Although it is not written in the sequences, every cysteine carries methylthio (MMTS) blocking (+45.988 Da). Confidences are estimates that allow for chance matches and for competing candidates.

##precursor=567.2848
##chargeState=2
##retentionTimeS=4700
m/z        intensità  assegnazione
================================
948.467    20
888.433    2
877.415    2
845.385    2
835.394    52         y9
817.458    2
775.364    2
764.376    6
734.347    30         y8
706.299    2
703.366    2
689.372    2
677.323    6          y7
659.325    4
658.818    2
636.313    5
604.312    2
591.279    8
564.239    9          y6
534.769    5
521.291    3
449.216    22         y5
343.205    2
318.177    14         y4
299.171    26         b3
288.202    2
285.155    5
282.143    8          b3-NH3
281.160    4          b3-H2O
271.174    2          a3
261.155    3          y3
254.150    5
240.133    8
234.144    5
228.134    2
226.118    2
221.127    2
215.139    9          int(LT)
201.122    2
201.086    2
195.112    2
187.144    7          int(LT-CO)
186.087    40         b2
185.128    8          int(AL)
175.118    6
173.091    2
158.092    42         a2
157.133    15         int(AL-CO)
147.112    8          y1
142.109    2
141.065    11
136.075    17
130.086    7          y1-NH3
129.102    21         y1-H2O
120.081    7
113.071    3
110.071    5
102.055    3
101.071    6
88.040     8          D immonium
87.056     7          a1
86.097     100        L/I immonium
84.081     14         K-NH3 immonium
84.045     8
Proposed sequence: NALTGLDMGGGK, probability 0.99
Modified residues: none
Calculated monoisotopic mass: 1132.5547 Da
Explained intensity: 72%
Bond coverage: 9 of 11
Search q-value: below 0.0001
From protein: NADP-specific glutamate dehydrogenase 2 (GDH3, P39708)
Residues: 100-111
Species: Saccharomyces cerevisiae
Observed mass: 1132.555 Da
Residues whose order the peaks leave open: N1-A2

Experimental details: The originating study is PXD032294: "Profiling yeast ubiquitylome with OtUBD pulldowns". The sample was obtained from Saccharomyces cerevisiae. Experimental condition: material: whole cell lysate, affinity pulldown eluate; medium: YPD; time: mid-exponential phase. Protease for the digest: trypsin. Instrument for these spectra: Q Exactive.